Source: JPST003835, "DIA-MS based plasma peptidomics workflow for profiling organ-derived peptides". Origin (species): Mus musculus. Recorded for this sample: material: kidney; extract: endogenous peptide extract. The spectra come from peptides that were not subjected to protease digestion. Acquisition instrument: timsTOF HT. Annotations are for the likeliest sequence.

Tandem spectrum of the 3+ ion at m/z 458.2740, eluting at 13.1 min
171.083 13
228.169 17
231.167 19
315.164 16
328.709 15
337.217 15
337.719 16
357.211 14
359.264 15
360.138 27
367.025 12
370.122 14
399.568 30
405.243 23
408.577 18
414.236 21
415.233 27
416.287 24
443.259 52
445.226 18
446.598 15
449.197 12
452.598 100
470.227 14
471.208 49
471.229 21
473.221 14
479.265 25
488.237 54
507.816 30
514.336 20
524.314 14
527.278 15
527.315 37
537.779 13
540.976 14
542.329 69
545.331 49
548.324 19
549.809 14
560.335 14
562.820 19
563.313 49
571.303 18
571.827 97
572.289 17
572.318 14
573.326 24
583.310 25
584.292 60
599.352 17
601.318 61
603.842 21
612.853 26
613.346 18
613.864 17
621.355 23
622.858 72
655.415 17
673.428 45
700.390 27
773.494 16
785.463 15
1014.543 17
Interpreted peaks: [(231.167, "y2"), (359.264, "y3"), (416.287, "y4"), (545.331, "y5"), (673.428, "y6"), (337.217, "y6^2"), (507.816, "y9^2"), (622.858, "y11^2"), (488.237, "b4"), (601.318, "b5"), (700.390, "b6"), (479.265, "b8^2"), (1014.543, "b9"), (571.827, "b10^2"), (621.355, "b11^2"), (527.315, "y5-18"), (655.415, "y6-18"), (328.709, "y6-17^2"), (613.864, "y11-18^2"), (470.227, "b4-18"), (471.208, "b4-17"), (583.310, "b5-18"), (584.292, "b5-17"), (562.820, "b10-18^2"), (563.313, "b10-17^2"), (612.853, "b11-17^2"), (573.326, "a5"), (452.598, "precursor-17^3"), (228.169, "int VK"), (315.164, "int KEG"), (357.211, "int VKE"), (360.138, "int TEE"), (414.236, "int VKEG"), (443.259, "int KEGK"), (473.221, "int TEEI")]
Proposed sequence: KTEEIVKEGKVL
ID confidence: confident, 99%
Monoisotopic mass: 1371.7973 Da
Explained intensity: 69%
Protein's organism: Mus musculus
Order not shown by the fragments: T2-E3